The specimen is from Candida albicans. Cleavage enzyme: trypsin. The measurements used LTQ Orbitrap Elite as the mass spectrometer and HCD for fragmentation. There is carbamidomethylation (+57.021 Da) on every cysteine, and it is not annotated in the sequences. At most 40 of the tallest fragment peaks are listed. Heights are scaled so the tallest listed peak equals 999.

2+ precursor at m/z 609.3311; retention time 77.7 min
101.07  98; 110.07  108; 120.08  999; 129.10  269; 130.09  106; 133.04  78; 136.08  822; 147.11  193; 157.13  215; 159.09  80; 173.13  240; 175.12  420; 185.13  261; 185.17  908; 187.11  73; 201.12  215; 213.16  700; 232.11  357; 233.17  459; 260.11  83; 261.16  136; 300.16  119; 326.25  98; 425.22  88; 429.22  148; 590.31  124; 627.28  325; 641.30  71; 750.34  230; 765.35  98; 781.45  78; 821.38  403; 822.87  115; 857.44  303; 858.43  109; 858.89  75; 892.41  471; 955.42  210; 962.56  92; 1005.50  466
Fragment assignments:
ion	m/z
y1	175.12
y4	590.31
y5	750.34
y6	821.38
y7	892.41
y8	1005.50
b2	213.16
b3	326.25
a2	185.17
imm(Q)	101.07
imm(C(cam))	133.04
imm(W)	159.09
Peptide: LVLAACTWQR - 0.99
PTMs: only the fixed ones; Calculated monoisotopic mass: 1216.6387 Da; Precursor mass error: +7.4 ppm; Intensity explained: 39%; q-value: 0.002; Protein's organism: Candida albicans; Neutral mass: 1216.648 Da; Order taken from the database: L1-V2, T7-Q9